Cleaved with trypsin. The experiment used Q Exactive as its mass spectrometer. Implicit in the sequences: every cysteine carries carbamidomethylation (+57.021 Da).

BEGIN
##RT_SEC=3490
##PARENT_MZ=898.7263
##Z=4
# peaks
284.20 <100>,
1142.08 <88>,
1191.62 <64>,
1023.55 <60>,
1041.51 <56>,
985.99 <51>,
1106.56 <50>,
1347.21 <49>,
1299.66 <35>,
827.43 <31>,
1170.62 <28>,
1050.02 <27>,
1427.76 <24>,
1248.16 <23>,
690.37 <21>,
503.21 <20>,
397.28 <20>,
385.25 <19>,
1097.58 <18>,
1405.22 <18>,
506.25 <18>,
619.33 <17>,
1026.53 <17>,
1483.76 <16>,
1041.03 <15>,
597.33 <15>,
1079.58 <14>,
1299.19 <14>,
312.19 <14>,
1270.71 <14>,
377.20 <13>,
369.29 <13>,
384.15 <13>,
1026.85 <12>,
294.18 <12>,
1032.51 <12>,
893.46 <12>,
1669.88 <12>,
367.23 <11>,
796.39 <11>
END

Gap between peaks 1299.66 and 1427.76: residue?
Gap: 128.10 | Match: lysine (K) | Residue mass: 128.09

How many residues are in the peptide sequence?
33 amino acid residues.

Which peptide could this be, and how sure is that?
#1 VAIITQGTDPTLVAIQGEDEIKEFPVHAIETEK: 99%

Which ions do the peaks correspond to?
mz,ion
284.20,b3
294.18,PTL-H2O internal
312.19,PTL internal
369.29,a4
377.20,y3
385.25,TLVA internal
397.28,b4
506.25,y4
619.33,y5
690.37,y6
827.43,y7
985.99,y17(2+)
1023.55,y9
1041.51,y18-NH3(2+)
1050.02,y18(2+)
1079.58,b11-H2O
1106.56,y19(2+)
1142.08,y20(2+)
1170.62,y10
1191.62,y21(2+)
1248.16,y22(2+)
1299.66,y11
1347.21,y24(2+)
1427.76,y12
1483.76,y27(2+)
1669.88,y14

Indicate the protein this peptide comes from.
adenosine kinase (FUG_LOCUS245057, A0A4U9ETQ3, Gibberella zeae), residues 339 to 371.

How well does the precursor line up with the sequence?
The calculated m/z equals 898.7253; accordingly, the error equals +1.2 ppm.

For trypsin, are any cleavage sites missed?
Missed cleavage count: 1; located after K22.

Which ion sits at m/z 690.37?
m/z 690.37 is identified as y6, representing the last 6 residues (AIETEK), charge 1+.